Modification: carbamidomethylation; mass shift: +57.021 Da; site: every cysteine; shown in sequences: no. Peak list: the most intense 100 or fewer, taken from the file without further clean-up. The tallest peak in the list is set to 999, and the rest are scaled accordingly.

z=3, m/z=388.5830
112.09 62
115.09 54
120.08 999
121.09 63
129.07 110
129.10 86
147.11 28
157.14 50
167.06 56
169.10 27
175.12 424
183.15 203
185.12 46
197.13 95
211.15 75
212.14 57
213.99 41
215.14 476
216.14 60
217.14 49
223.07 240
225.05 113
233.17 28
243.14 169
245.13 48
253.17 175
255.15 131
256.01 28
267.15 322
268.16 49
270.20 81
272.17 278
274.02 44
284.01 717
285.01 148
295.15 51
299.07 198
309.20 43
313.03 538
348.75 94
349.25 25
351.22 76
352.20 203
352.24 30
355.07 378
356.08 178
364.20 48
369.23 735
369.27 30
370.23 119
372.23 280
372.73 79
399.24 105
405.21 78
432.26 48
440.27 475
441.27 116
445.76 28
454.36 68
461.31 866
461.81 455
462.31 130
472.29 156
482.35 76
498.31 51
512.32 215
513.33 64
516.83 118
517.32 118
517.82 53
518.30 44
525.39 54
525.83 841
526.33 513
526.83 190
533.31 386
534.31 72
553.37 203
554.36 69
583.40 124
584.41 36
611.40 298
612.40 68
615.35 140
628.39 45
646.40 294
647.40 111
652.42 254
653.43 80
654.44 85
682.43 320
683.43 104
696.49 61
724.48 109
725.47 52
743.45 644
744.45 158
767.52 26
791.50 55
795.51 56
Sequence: LELRVLAPPR
Posterior probability: 99%
Molecular formula: C53H94N16O13; Error: +7.3 ppm; Intensity explained: 48%; Source protein: Phospholipid transfer protein (PLTP, P55058)
What each peak is:
y1 175.12
y2 272.17
y3 369.23
y3^2 185.12
y4 440.27
y6 652.42
y8^2 461.31
y9^2 525.83
b2 243.14
b4 512.32
b5 611.40
b6 724.48
b7 795.51
y2-17 255.15
y3-18 351.22
y3-17 352.20
y7-17 791.50
y9-18^2 516.83
a2 215.14
a5 583.40
a6 696.49
a7 767.52
internal-LRV 369.27
internal-ELR 399.24
internal-LRVL 482.35
internal-ELRV 498.31
R-17 immonium 112.09
a2 iso1 216.14
y3 iso1 370.23
y4 iso1 441.27
y8^2 iso1 461.81
y8^2 iso2 462.31
b4 iso1 513.33
y9-18^2 iso1 517.32
y9-18^2 iso2 517.82
y9^2 iso1 526.33
y9^2 iso2 526.83
b5 iso1 612.40
y6 iso1 653.43

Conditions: The sample under study is from Homo sapiens. Digestion enzyme: trypsin. Tandem mass spectra were obtained by HCD.